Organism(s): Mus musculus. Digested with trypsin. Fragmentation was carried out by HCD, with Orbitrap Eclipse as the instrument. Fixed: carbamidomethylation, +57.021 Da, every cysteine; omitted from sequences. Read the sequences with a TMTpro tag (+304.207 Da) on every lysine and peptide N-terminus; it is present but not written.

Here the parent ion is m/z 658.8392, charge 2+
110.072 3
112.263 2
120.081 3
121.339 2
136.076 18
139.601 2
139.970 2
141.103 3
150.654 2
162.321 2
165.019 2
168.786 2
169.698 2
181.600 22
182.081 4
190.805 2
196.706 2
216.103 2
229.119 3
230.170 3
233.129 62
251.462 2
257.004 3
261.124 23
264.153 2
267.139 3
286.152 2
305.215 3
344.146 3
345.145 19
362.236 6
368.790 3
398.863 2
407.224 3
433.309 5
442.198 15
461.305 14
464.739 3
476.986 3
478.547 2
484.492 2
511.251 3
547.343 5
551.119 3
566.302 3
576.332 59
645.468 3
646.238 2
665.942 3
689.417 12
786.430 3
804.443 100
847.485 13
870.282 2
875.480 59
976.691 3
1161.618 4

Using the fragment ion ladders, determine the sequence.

Converting the precursor at m/z 658.8392 (2+) to neutral mass gives 1315.664 Da.

Beginning at water plus a proton (19.018), read the y ions from the C-terminus:
y1 182.081: +163.063 = Y
y2 345.145: +163.064 = Y
y3 442.198: +97.053 = P
The last y ion falls 874.47 short of MH+, which corresponds to a gap (residues unknown)

b ions read from the N-terminal end; the starting point is a proton (1.007):
b1 362.236: +361.229 = G with the terminal +304.21
b2 461.305: +99.069 = V
b3 576.332: +115.027 = D
b4 689.417: +113.085 = L/I
b5 804.443: +115.026 = D
b6 875.480: +71.037 = A
Remaining mass between the last b ion and MH+ - H2O: 423.18 = a gap (residues unknown)

The matched sequence, GVDLDAPYY, has a theoretical mass of 1315.662 Da. The mass differences alone cannot distinguish L from I.

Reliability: 0.99
Fragment ions: imm(Y) = 136.076; y1 = 182.081; DL internal = 229.119; PY-CO internal = 233.129; PY internal = 261.124; cleaved tag = 305.215; DLD internal = 344.146; y2 = 345.145; b1 = 362.236; a2 = 433.309; y3 = 442.198; b2 = 461.305; b3 = 576.332; b4 = 689.417; b5-H2O = 786.430; b5 = 804.443; a6 = 847.485; b6 = 875.480